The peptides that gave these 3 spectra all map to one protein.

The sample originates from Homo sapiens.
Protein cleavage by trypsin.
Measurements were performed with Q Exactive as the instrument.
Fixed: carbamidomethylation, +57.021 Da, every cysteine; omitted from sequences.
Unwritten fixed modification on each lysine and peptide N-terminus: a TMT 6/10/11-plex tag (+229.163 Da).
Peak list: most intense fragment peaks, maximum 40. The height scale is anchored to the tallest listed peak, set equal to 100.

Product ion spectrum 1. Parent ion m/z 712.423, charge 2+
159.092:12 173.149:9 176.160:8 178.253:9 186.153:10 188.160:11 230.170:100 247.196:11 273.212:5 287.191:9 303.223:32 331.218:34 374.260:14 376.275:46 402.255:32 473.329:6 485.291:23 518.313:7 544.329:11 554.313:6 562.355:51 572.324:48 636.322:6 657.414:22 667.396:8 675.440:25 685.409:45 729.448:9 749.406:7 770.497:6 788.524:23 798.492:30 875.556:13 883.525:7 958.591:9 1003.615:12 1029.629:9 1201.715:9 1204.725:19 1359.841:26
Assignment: TAM[Oxidation]SLLWK (99%)
Ion assignments:
| m/z | ion |
|---|---|
| 230.170 | intact tag |
| 562.355 | y2 |
| 572.324 | b4-CH4SO |
| 376.275 | y1 |
| 685.409 | b5-CH4SO |
| 331.218 | b1 |
| 303.223 | a1 |
| 402.255 | b2 |
| 798.492 | b6-CH4SO |
| 675.440 | y3 |
| 788.524 | y4 |
| 485.291 | b3-CH4SO |
| 374.260 | a2 |
| 875.556 | y5 |
| 159.092 | imm W |
| 1029.629 | y7-CH4SO |
| 958.591 | y6-CH4SO |
| 749.406 | b5 |
| 636.322 | b4 |

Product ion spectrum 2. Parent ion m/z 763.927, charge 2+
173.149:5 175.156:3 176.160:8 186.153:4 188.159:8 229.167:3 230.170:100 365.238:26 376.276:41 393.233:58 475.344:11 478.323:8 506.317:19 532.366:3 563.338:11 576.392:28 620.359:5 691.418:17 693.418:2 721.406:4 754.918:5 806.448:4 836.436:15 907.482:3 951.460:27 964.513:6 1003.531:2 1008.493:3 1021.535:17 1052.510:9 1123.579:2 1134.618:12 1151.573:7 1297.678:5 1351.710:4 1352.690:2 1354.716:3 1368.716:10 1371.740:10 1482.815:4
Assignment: YLGGTDDTVK (99%)
Ion assignments:
| m/z | ion |
|---|---|
| 230.170 | intact tag |
| 393.233 | b1 |
| 376.276 | y1 |
| 576.392 | y3 |
| 951.460 | b7 |
| 365.238 | a1 |
| 506.317 | b2 |
| 1021.535 | y8 |
| 691.418 | y4 |
| 836.436 | b6 |
| 1134.618 | y9 |
| 475.344 | y2 |
| 563.338 | b3 |
| 1052.510 | b8 |
| 478.323 | a2 |
| 1151.573 | b9 |
| 964.513 | y7 |
| 754.918 | precursor-H2O 2+ |
| 620.359 | b4 |
| 806.448 | y5 |
| 721.406 | b5 |
| 693.418 | a5 |
| 1003.531 | y8-H2O |
| 1123.579 | a9 |

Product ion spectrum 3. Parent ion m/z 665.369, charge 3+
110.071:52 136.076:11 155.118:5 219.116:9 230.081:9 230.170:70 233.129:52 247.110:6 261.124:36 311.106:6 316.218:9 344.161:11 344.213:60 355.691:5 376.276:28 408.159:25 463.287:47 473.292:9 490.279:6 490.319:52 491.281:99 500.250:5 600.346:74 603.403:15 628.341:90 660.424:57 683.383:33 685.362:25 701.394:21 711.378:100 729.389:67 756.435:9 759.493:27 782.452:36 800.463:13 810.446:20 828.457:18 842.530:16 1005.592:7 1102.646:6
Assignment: NFHTVPYM[Oxidation]VGINK (99%)
Ion assignments:
| m/z | ion |
|---|---|
| 711.378 | b4-H2O |
| 491.281 | b2 |
| 628.341 | b3 |
| 600.346 | a3 |
| 230.170 | intact tag |
| 729.389 | b4 |
| 344.213 | b1 |
| 660.424 | y4 |
| 233.129 | PY-CO internal |
| 490.319 | y2 |
| 110.071 | imm H |
| 463.287 | a2 |
| 261.124 | PY internal |
| 376.276 | y1 |
| 759.493 | y5 |
| 408.159 | PYM[Oxidation] internal |
| 701.394 | a4 |
| 810.446 | b5-H2O |
| 828.457 | b5 |
| 842.530 | y6-CH4SO |
| 603.403 | y3 |
| 800.463 | a5 |
| 136.076 | imm Y |
| 219.116 | M[Oxidation]V-CO internal |
| 316.218 | a1 |
| 473.292 | y2-NH3 |
| 1005.592 | y7-CH4SO |
| 247.110 | M[Oxidation]V internal |
| 311.106 | YM[Oxidation] internal |
| 1102.646 | y8-CH4SO |

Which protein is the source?
Liver carboxylesterase 1 (CES1, P23141).

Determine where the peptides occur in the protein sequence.
NFHTVPYMVGINK (340-352), TAMSLLWK (377-384), YLGGTDDTVK (403-412).

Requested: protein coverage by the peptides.
In residues: 31 of 567, or 5%.